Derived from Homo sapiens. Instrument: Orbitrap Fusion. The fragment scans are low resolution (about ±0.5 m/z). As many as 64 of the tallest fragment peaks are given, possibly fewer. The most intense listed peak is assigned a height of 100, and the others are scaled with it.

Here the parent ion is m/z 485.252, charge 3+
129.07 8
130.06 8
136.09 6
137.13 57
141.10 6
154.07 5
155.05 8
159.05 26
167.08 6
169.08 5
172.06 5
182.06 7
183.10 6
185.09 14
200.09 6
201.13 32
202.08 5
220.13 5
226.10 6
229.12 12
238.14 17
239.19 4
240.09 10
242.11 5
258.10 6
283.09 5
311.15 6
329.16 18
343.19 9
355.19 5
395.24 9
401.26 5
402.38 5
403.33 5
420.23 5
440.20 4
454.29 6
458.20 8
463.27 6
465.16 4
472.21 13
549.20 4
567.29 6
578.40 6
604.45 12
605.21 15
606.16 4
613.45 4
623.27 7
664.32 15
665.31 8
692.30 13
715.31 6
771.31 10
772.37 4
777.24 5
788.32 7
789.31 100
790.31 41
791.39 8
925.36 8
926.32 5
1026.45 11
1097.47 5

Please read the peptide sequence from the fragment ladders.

The neutral mass calculated from the precursor m/z 485.252 and charge 3+ is 1452.734 Da.

y series from the C-terminal end, starting value H2O + H+ (19.018):
y ion 185.09: +166.07 = an unassigned stretch
y ion 242.11: +57.02 = G
y ion 329.16: +87.05 = S
y ion 458.20: +129.04 = E
y ion 605.21: +147.01 = F
y ion 692.30: +87.09 = S
y ion 789.31: +97.01 = P
y ion 925.36: +136.05 = an unassigned stretch
y ion 1026.45: +101.09 = T
y ion 1097.47: +71.02 = A
Subtract the last y ion from the whole peptide (MH+): 356.27 = an unassigned stretch

Putting the steps together: (356.27 Da)AT(136.05 Da)PSFESG(166.07 Da). This is not a full sequence.

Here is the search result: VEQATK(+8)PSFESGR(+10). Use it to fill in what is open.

- VEQ: calculated 356.170, observed 356.27
- K(+8): calculated 136.109, observed 136.05
- R(+10): calculated 166.109, observed 166.07
The peptide's calculated mass is 1452.733 Da.

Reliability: firm, 99%
Assigned peaks: y1-H2O (167.08), y1 (185.09), a2 (201.13), b2 (229.12), y2 (242.11), y3-H2O (311.15), y3 (329.16), y9^3 (343.19), y7^2 (395.24), y4-H2O (440.20), y4 (458.20), y8^2 (463.27), y10^2 (549.20), y11-H2O^2 (604.45), y5 (605.21), y5 isotope (606.16), y11^2 (613.45), y6 (692.30), y7-H2O (771.31), y7-H2O isotope (772.37), y7 (789.31), y7 isotope (790.31), y8 (925.36), y8 isotope (926.32), y9 (1026.45), y10 (1097.47)